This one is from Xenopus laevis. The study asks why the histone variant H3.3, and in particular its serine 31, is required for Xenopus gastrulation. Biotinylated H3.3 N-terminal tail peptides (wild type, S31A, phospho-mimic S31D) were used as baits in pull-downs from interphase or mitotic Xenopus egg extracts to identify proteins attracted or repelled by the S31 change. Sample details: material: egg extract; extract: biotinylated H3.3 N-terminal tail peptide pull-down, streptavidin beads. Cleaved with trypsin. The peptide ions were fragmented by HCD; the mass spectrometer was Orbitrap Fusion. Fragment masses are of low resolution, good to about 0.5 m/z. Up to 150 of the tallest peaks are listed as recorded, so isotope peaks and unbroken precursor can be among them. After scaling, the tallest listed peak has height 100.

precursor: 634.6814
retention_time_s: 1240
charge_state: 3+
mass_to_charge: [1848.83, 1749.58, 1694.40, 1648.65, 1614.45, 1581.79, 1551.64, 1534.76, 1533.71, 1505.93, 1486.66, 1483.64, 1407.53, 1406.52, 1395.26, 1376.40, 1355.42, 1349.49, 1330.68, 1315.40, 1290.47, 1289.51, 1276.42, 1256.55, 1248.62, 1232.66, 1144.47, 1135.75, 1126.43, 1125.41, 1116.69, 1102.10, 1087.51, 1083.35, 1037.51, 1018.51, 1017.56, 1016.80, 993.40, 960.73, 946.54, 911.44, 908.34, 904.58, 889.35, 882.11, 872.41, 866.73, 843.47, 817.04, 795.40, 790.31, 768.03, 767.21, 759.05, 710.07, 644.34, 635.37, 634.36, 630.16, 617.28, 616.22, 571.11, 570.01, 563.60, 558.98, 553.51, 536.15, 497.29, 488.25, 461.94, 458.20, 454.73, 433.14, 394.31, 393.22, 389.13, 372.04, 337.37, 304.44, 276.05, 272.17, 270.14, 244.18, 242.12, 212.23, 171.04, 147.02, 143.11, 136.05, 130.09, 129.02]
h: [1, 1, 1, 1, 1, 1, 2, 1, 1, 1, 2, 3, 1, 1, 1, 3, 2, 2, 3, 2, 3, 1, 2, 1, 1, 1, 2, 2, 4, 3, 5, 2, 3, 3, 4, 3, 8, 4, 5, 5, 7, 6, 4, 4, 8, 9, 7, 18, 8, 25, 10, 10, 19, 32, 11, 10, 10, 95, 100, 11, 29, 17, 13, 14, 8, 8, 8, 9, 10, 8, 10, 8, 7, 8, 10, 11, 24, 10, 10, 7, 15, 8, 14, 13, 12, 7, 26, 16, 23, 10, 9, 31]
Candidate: AVVVGGSTDVKVTQQTGQK, 0.99
Elemental formula: C80H140N24O29
Theoretical neutral mass: 1901.0218 Da
Bond coverage: 11 of 18
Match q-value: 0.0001
Order not shown by the fragments: A1-V2, S7-T8, T13-Q15, T16-Q18
Annotation: y(15)++ (767.21) | y(1)-H2O (129.02) | b(2) (171.04) | y(16)++ (817.04) | a(2) (143.11) | y(17)++ (866.73) | y(11)++ (616.22) | y(1) (147.02) | b(3) (270.14) | a(3) (242.12) | y(7) (790.31) | y(13)++ (710.07) | y(9) (1017.56) | y(10)++ (558.98) | y(4) (433.14) | y(8) (889.35) | y(8)-NH3 (872.41) | y(10) (1116.69) | y(9) 13C (1018.51) | y(15) (1533.71) | y(15) 13C (1534.76)